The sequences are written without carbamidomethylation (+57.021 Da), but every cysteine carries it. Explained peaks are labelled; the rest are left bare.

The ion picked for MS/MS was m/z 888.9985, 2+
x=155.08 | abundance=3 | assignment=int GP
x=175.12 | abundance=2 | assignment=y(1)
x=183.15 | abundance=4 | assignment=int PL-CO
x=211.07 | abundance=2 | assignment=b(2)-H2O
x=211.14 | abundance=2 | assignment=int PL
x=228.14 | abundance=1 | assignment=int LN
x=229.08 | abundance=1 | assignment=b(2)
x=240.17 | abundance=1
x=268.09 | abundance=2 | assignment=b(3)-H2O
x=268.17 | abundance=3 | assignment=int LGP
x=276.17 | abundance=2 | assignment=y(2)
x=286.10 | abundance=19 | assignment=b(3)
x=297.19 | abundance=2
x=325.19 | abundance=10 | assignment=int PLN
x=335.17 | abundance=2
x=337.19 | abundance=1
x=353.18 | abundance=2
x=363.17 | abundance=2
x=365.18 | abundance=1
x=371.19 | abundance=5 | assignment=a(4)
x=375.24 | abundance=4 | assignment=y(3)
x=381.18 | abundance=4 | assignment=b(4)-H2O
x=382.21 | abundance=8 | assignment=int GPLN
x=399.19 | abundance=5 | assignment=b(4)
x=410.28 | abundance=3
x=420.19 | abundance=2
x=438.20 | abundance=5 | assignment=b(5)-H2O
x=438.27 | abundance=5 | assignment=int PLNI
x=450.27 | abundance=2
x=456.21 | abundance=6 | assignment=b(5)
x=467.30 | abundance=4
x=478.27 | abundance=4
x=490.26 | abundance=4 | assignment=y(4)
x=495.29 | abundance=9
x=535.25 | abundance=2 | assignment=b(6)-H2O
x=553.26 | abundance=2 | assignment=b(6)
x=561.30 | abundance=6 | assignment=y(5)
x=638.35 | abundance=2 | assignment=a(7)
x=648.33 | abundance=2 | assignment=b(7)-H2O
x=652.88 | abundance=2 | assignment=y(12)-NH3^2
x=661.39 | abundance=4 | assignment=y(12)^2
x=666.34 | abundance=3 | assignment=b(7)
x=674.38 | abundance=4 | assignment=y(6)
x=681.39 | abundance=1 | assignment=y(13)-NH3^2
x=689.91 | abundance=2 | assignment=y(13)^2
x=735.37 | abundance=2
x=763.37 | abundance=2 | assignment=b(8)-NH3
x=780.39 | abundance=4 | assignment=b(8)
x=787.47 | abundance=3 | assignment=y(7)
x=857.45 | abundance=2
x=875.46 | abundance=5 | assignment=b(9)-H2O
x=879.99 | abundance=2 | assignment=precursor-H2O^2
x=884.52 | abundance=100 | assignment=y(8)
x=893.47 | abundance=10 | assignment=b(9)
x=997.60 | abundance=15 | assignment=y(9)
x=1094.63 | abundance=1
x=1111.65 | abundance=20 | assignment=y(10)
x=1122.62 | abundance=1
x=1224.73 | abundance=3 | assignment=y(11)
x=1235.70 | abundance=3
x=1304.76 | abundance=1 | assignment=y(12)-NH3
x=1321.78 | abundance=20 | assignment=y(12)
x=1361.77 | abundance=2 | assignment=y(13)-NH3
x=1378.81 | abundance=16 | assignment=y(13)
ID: [+42.0106]-EGGLGPLNIPLLADVTR, 99%
Modifications: acetylation on the N-terminus; Calculated mass: 1775.9781 Da; Precursor mass error: +2.4 ppm; Explained intensity: 88%; Cleavages seen: 15 of 16; Protein: Peroxiredoxin-2 (PRDX2, P32119); Species: Homo sapiens

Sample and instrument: This one is from Homo sapiens. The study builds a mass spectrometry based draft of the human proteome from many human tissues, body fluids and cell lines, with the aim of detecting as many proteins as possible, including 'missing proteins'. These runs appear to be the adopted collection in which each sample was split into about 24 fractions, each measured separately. Proteins were subjected to digestion with trypsin. Method used for fragmentation: HCD.